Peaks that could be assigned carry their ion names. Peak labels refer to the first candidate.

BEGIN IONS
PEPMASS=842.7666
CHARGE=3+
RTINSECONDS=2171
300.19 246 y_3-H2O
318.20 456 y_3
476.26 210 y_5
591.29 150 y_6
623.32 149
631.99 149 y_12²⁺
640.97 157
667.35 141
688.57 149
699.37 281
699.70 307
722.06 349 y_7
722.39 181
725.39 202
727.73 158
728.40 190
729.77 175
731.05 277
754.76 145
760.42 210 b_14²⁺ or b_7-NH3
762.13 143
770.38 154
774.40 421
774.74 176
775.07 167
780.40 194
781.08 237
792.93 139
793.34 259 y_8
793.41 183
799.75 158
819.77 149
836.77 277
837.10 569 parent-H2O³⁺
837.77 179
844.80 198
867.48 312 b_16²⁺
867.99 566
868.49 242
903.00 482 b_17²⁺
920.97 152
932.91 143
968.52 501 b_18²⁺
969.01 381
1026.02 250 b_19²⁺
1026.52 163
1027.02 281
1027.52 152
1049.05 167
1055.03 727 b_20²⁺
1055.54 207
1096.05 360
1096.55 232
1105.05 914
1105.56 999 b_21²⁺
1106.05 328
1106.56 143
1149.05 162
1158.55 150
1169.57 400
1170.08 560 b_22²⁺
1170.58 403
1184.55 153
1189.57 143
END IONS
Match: VLEVAQHLGESTVRTIAMDGTEGL, probable
Calculated monoisotopic mass: 2525.2796 Da
Precursor mass error: -0.6 ppm
Explained intensity: 37%
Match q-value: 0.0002
Protein: ATP synthase F(1) complex subunit beta, mitochondrial (ATP5F1B, P06576)
Residues: 96-119
Species: Homo sapiens
Neutral mass: 2525.278 Da
Residues whose order the peaks leave open: V1-T12, V13-I16, G23-L24

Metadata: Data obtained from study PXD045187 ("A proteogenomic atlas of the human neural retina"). The sample was sourced from Homo sapiens. Proteogenomic atlas of the healthy human neural retina, combining long-read RNA sequencing, whole-genome sequencing and shotgun proteomics to find novel transcript and protein isoforms. Neural retina from three donors without visual impairment was digested with several proteases to maximise coverage and searched against a custom database of predicted novel open reading frames. Recorded for this sample: material: neural retina; clinical group: healthy (no visual impairment). Enzymatic digestion was performed using chymotrypsin. Mass spectrometer used: timsTOF Pro 2. MS2 resolution: low (0.5 m/z tolerance).